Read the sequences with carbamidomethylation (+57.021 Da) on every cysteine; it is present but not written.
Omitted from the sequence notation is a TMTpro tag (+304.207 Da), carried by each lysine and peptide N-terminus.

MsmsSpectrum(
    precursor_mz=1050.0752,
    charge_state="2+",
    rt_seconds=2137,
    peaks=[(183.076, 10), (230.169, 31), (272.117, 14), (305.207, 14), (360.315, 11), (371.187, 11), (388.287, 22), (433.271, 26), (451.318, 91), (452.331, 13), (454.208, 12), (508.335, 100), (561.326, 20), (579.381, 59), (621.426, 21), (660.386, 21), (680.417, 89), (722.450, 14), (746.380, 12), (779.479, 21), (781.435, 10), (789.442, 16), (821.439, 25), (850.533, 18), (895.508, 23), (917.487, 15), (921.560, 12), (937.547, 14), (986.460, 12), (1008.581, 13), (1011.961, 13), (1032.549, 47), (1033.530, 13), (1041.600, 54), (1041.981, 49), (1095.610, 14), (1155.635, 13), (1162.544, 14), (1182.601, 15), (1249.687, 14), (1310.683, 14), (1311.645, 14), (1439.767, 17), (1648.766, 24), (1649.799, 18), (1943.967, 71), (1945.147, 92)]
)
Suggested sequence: QQVEQSSASQTGIK [0.98]
PTMs: only the fixed ones
Precursor mass error: -7.5 ppm
Matched intensity: 20%
Cleavages seen: 10 of 13
Taxon: Homo sapiens
Precursor neutral mass: 2098.136 Da
Labelled peaks:
433.271 b1
451.318 y1
561.326 b2
621.426 y3
789.442 b4
850.533 y5
917.487 b5
937.547 y6
1008.581 y7
1439.767 y11

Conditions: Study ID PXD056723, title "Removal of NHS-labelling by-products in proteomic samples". The study's record names Homo sapiens and Bos taurus. Conditions of this sample: strain: Expi293; material: cell line tryptic peptides; treatment: Tris quench. The sample was digested using trypsin. Instrument = Orbitrap Ascend; fragmentation = HCD.